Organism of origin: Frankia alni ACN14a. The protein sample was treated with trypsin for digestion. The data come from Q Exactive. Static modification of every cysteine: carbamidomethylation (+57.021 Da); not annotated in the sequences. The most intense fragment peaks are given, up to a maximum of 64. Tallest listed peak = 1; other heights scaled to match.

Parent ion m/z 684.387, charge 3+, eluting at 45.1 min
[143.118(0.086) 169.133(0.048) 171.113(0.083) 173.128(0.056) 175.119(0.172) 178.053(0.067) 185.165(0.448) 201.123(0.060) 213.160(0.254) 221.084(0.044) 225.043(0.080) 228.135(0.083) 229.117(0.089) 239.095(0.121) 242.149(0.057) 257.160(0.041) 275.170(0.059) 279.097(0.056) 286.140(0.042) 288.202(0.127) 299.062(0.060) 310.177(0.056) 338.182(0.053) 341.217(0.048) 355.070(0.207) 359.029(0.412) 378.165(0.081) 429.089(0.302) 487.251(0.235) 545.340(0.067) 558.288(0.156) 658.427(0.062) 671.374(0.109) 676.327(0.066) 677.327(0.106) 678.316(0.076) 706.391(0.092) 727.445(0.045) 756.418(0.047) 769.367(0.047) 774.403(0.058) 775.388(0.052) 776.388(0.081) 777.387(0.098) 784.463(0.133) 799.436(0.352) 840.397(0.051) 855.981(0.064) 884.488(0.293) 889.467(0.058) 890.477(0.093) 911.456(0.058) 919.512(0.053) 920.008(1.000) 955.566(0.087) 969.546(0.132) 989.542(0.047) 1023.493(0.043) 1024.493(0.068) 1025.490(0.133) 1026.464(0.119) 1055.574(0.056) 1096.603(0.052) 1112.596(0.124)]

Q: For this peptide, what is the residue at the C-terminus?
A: It is arginine (R).

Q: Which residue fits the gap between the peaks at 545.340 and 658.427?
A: The match is leucine or isoleucine (L/I): gap 113.087, residue mass 113.084.

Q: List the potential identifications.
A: {"IVAGISVGRGGEPAEIATVVR": "90%"}

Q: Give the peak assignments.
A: 175.119: y1+; 545.340: y5+; 658.427: y6+; 955.566: y9+; 706.391: y14++; 799.436: y16++; 855.981: y17++; 884.488: y18++; 920.008: y19++; 969.546: y20++; 213.160: b2+; 341.217: b4+; 1096.603: b12+; 257.160: y2-NH3+; 185.165: a2+; 143.118: internal-VA-CO; 171.113: internal-VA; 173.128: internal-IS-CO; 201.123: internal-IS; 228.135: internal-VAG; 242.149: internal-AGI
Likely also present: AALGDGVLLAPDQK (2+, m/z 684.38): 275.170: y2+; 487.251: y4+; 558.288: y5+; 671.374: y6+; 1055.574: y10+; 1112.596: y11+